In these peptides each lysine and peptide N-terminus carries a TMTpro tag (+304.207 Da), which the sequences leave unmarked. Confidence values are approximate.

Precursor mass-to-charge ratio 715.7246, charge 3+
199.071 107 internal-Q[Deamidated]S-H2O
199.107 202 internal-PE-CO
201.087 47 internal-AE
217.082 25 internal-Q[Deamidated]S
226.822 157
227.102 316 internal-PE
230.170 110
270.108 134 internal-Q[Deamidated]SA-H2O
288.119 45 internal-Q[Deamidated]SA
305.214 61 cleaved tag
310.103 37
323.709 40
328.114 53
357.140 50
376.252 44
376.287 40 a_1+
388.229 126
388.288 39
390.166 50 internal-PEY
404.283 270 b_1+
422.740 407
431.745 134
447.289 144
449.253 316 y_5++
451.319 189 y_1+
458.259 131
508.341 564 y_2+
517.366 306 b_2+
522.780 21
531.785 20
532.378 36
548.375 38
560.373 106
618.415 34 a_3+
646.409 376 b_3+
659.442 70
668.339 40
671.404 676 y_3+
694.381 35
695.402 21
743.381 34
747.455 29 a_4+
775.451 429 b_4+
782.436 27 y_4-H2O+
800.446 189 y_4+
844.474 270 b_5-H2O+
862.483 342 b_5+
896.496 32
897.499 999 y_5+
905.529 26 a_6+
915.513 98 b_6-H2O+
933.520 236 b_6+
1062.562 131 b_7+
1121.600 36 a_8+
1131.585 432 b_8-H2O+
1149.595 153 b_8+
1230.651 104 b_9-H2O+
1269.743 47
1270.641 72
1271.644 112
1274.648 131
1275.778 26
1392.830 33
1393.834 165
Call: VLEQ[Deamidated]SAESVPEYGK (near certain, 99%)
Mods: deamidation on Q4; Precursor mass error: +1.0 ppm; Matched intensity: 74%; Backbone bonds with an ion: 13 of 13; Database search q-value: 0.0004; Precursor neutral mass: 2144.152 Da

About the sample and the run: The protein sample was treated with trypsin for digestion. Measurements were performed with Orbitrap Fusion Lumos as the instrument.